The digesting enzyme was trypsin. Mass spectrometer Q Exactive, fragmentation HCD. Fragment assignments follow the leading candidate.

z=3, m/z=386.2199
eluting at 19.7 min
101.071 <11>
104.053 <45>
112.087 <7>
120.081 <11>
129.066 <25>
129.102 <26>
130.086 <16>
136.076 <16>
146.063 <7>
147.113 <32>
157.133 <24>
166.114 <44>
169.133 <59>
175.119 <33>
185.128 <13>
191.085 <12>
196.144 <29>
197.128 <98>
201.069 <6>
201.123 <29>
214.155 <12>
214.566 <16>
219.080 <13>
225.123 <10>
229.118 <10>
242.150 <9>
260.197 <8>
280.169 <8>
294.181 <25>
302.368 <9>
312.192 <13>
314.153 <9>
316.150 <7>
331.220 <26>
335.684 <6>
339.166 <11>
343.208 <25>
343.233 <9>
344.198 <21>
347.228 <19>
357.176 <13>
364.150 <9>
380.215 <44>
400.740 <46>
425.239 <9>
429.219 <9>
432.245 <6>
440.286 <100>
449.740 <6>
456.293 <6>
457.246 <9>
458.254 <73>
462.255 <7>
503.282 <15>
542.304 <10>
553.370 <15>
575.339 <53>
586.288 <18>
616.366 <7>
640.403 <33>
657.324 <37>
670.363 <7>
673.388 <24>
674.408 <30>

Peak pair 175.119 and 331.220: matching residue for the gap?
The difference is 156.101, which corresponds to arginine (R), residue mass 156.101.

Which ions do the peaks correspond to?
175.119 y1, 331.220 y2, 166.114 y2^2, 280.169 y4^2, 344.198 y5^2, 400.740 y6^2, 458.254 y7^2, 242.150 b2, 357.176 b3, 429.219 y3-NH3, 542.304 y4-NH3, 670.363 y5-NH3, 335.684 y5-NH3^2, 449.740 y7-NH3^2, 225.123 b2-NH3, 339.166 b3-H2O, 101.071 a1, 214.155 a2, 380.215 prec-H2O^3, 112.087 R-NH3 immonium

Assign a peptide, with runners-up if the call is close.
QIDIQLDRR
Match confidence: 0.99
Close rivals: nothing close

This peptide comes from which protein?
LemA family protein (JBJ86_13905, A0A128R0K6), residues 39 to 47 (not unique: other genes encoding it, 2).